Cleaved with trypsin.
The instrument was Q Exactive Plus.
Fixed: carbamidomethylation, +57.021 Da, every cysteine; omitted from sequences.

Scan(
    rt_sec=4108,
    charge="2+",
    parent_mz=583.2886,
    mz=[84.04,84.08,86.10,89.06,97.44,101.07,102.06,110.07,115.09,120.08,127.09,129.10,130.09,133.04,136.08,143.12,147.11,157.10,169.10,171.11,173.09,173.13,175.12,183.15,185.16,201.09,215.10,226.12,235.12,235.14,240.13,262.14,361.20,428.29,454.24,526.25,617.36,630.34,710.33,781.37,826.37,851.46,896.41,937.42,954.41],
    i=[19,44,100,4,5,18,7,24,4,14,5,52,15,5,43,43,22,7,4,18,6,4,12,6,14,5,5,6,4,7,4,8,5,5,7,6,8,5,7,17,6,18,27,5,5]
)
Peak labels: {"147.11": "y1 +K", "262.14": "y2 +D", "361.20": "y3 +V", "710.33": "y6 +GYE", "781.37": "y7 +A", "896.41": "y8 +D", "171.11": "b2 +GL", "129.10": "y1-H2O", "130.09": "y1-NH3", "143.12": "a2", "215.10": "internal-VD", "84.04": "imm E-H2O", "84.08": "imm K-NH3", "86.10": "imm L/I", "102.06": "imm E", "136.08": "imm Y"}
Peptide matches:
- GLVDAGYEVDK | 0.99
PTMs: none | Cleavages seen: 7 of 10 | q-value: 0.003 | Observed mass: 1164.563 Da | Residues whose order the peaks leave open: G1-L2, G6-E8